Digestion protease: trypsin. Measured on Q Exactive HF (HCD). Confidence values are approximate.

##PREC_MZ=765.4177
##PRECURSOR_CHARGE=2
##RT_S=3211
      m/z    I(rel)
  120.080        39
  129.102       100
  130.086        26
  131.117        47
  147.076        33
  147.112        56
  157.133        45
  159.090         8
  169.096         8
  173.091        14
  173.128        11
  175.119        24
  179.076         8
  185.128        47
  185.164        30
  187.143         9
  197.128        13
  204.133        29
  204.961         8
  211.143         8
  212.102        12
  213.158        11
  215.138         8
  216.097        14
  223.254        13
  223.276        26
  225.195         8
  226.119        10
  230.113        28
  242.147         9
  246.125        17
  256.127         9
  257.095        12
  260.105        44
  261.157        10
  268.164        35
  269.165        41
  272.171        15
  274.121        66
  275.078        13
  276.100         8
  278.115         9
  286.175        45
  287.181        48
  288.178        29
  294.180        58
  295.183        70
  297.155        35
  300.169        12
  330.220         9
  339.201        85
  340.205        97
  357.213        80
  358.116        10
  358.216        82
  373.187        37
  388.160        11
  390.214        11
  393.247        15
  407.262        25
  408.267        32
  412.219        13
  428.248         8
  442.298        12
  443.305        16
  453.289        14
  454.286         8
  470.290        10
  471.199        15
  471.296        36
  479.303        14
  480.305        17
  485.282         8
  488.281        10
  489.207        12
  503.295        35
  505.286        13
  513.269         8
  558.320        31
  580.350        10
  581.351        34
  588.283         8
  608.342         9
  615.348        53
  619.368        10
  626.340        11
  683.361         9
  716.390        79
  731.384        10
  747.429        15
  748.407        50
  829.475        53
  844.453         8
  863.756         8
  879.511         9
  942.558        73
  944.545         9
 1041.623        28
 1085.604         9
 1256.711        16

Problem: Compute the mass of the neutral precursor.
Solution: Using (m/z − 1.00728) × 2, the mass is 1528.821 Da.

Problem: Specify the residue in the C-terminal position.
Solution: K, that is, lysine.

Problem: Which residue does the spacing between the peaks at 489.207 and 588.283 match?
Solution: The step is 99.076; valine (V) has residue mass 99.068 and matches it.

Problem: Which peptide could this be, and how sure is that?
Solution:
1) LC(cam)NTVLITGPTGVGK, 0.99

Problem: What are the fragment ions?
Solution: 147.112 (y1) | 204.133 (y2) | 558.320 (y6) | 615.348 (y7) | 716.390 (y8) | 829.475 (y9) | 942.558 (y10) | 1041.623 (y11) | 1256.711 (y13) | 274.121 (b2) | 388.160 (b3) | 489.207 (b4) | 588.283 (b5) | 129.102 (y1-H2O) | 130.086 (y1-NH3) | 286.175 (y3-NH3) | 471.199 (b4-H2O) | 246.125 (a2) | 256.127 (TGP internal) | 412.219 (PTGVG internal) | 428.248 (NTVL internal)

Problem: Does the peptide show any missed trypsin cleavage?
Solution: No site was missed.